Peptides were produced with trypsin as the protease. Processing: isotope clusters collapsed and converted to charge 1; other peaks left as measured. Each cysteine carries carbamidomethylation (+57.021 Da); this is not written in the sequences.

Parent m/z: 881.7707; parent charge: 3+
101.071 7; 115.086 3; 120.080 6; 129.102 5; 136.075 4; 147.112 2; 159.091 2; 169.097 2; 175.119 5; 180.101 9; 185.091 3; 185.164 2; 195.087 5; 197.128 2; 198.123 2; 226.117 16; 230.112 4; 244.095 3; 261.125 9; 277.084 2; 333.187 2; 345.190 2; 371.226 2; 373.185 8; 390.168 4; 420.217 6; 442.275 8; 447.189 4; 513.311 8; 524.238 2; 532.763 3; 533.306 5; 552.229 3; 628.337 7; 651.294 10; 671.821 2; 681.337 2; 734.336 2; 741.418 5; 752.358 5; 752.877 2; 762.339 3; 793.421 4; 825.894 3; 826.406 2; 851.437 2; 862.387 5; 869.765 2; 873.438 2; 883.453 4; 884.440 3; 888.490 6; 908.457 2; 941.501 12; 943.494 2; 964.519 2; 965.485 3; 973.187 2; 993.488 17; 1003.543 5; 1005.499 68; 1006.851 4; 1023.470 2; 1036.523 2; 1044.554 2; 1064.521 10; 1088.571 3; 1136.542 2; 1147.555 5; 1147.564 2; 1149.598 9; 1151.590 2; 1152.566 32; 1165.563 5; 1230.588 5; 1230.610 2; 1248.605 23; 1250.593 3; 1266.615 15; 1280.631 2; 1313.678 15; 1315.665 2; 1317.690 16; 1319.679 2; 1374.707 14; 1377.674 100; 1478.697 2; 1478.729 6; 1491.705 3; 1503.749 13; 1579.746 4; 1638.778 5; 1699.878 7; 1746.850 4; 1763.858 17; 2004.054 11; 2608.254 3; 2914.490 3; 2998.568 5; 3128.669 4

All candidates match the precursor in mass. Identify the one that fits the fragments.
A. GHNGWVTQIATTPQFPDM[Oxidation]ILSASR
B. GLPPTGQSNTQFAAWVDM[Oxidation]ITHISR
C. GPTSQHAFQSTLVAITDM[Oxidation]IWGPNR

Choose A, GHNGWVTQIATTPQFPDM[Oxidation]ILSASR. Tally of matched b and y ions: 21 for A, 1 for B and 1 for C.

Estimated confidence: secure, 99%
Identified fragments: Imm-Q at 101.071, Imm-F at 120.080, Imm-W at 159.091, y1 at 175.119, b2 at 195.087, internal PQ-CO at 198.123, internal PQ at 226.117, internal TQ at 230.112, internal M[Oxidation]I at 261.125, y3 at 333.187, internal PQF at 373.185, y4 at 420.217, a5 at 524.238, b10(2+) at 532.763, y5 at 533.306, b5 at 552.229, b6 at 651.294, b7-H2O at 734.336, y7 at 793.421, b8-H2O at 862.387, y16-H2O(2+) at 873.438, y8 at 908.457, y9-CH4SO at 941.501, a9 at 965.485, b9 at 993.488, y9 at 1005.499, a10 at 1036.523, b10 at 1064.521, y10-CH4SO at 1088.571, b21-NH3(2+) at 1147.555, b11-H2O at 1147.564, y10 at 1152.566, b11 at 1165.563, b12-H2O at 1248.605, b12 at 1266.615, y11 at 1280.631, y12-CH4SO at 1313.678, y12 at 1377.674, y13 at 1478.729, b14 at 1491.705, b15 at 1638.778, y16-NH3 at 1746.850